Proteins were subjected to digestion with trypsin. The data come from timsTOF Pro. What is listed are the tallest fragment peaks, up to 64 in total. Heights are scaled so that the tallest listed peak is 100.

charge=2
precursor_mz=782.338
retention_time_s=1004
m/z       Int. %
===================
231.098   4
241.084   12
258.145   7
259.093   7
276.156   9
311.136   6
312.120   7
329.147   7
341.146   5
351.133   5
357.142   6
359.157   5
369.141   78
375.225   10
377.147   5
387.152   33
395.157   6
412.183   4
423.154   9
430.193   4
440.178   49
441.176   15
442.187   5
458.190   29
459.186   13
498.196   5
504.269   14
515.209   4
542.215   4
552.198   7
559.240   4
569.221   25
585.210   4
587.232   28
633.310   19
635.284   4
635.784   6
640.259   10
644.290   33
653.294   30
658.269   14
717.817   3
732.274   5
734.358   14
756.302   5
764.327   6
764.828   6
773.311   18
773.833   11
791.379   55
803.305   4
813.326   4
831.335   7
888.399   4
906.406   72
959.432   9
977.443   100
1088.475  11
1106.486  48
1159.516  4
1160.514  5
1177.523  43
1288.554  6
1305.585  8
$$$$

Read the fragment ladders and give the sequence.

Given a precursor m/z of 782.338 and a charge of 2+, the neutral mass equals 1562.661 Da.

y ladder from the C-terminus, baseline water + proton = 19.018:
y2 276.156: +257.138 = a gap, perhaps E + K, or R + T
y3 375.225: +99.069 = V
y4 504.269: +129.044 = E
y5 633.310: +129.041 = E
y6 734.358: +101.048 = T
y7 791.379: +57.021 = G
y8 906.406: +115.027 = D
y9 977.443: +71.037 = A
y10 1106.486: +129.043 = E
y11 1177.523: +71.037 = A
y12 1305.585: +128.062 = Q
The whole peptide (MH+) lies 258.08 above the last y ion, matching maybe E + E

Reading from the N-terminal end, the b series starts at a proton (1.007):
b2 259.093: +258.086 = maybe E + E
b3 387.152: +128.059 = Q
b4 458.190: +71.038 = A
b5 587.232: +129.042 = E
b6 658.269: +71.037 = A

These singly charged ions give only part of the sequence: (258.086 Da)QAEADGTEEV(257.138 Da).

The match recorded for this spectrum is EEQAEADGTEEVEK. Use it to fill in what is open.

EE accounts for the 258.086 gap (calc. 258.085).
EK accounts for the 257.138 gap (calc. 257.138).
Its calculated mass is 1562.658 Da, and the precursor gives 1562.661.

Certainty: 95%
Peak labels:
231.098 → a2
241.084 → b2-H2O
258.145 → y2-H2O
259.093 → b2
276.156 → y2
311.136 → EQA-H2O internal
329.147 → EQA internal
359.157 → a3
369.141 → b3-H2O
375.225 → y3
387.152 → b3
430.193 → a4
440.178 → b4-H2O
458.190 → b4
504.269 → y4
559.240 → a5
569.221 → b5-H2O
587.232 → b5
633.310 → y5
640.259 → b6-H2O
644.290 → y12-H2O^2
653.294 → y12^2
658.269 → b6
717.817 → y13^2
734.358 → y6
791.379 → y7
888.399 → y8-H2O
906.406 → y8
959.432 → y9-H2O
977.443 → y9
1088.475 → y10-H2O
1106.486 → y10
1159.516 → y11-H2O
1160.514 → y11-H2O+i
1177.523 → y11
1288.554 → y12-NH3
1305.585 → y12